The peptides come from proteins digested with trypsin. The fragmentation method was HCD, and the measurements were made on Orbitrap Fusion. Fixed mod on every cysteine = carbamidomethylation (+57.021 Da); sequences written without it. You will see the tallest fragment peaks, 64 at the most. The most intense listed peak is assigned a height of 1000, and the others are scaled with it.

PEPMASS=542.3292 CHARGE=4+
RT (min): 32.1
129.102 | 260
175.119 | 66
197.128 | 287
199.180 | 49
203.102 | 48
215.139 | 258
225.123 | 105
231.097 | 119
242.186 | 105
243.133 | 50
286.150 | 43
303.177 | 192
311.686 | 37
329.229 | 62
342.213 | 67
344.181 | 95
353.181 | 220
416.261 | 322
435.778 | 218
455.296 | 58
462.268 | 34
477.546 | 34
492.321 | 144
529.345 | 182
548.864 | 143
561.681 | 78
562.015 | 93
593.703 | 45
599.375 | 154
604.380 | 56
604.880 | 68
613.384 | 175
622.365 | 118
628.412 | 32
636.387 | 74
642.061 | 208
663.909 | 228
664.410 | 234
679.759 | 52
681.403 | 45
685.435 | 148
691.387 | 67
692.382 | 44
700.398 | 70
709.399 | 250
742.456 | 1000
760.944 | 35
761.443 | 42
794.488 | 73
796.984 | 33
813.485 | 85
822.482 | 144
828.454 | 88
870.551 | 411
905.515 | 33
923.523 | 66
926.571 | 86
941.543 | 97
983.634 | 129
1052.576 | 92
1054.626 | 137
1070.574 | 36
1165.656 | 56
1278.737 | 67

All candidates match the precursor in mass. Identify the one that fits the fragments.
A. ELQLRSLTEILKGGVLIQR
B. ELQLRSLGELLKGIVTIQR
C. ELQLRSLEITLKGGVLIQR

ELQLRSLTEILKGGVLIQR, choice A. b and y ion matches: 21 for A, 9 for B and 17 for C.

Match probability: 99%
Labelled peaks: y1 175.119, y2 303.177, y3 416.261, y4 529.345, y5 628.412, y6 685.435, y7 742.456, y8 870.551, y8²⁺ 435.778, y9 983.634, y9²⁺ 492.321, y10²⁺ 548.864, y11²⁺ 613.384, y12²⁺ 663.909, y15³⁺ 561.681, y16³⁺ 599.375, y17³⁺ 642.061, y18³⁺ 679.759, b2 243.133, b8 941.543, b9 1070.574, y2-NH3 286.150, y11-H2O²⁺ 604.380, b2-H2O 225.123, b3-H2O 353.181, b5-H2O 622.365, b5-H2O²⁺ 311.686, b6-H2O 709.399, b7-H2O 822.482, b8-H2O 923.523, b8-H2O²⁺ 462.268, b9-H2O 1052.576, b10-H2O 1165.656, b11-H2O 1278.737, b14-H2O²⁺ 760.944, a2 215.139, int(TE-CO) 203.102, int(TE) 231.097, int(LK) 242.186, int(KGGV) 342.213, int(LTE) 344.181, y15³⁺ M+1 562.015, y11-H2O²⁺ M+1 604.880, y12²⁺ M+1 664.410, b14-H2O²⁺ M+1 761.443